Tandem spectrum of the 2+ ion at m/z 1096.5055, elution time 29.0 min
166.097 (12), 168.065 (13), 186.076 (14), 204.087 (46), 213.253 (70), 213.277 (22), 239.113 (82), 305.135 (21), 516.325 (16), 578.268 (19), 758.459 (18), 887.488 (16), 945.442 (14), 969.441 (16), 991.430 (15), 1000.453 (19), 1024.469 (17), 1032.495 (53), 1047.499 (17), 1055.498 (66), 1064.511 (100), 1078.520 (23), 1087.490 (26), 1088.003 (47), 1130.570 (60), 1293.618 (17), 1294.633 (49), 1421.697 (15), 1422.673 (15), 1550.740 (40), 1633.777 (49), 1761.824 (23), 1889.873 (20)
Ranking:
1) HTQQM[Oxidation]EQYNEELENVRK	0.99
Formula: C90H142N28O34S; Monoisotopic mass: 2190.9964 Da; Precursor mass error: +0.0 ppm; Matched intensity: 41%; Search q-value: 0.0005; Neutral mass: 2190.996 Da; Residues the ladder does not order: H1-T2, Q3-M5, N9-E10, L12-E13, N14-K17
What each peak is:
239.113 b2+
516.325 y4+
578.268 b5-CH4SO+
758.459 y6+
887.488 y7+
1087.490 precursor-H2O++
1088.003 precursor-NH3++
1130.570 y9+
1293.618 y10+
1421.697 y11+
1550.740 y12+
1633.777 y13-CH4SO+
1761.824 y14-CH4SO+

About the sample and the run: Organism: Dreissena polymorpha. Digestion of the proteins employed trypsin. For these measurements the instrument was Q Exactive.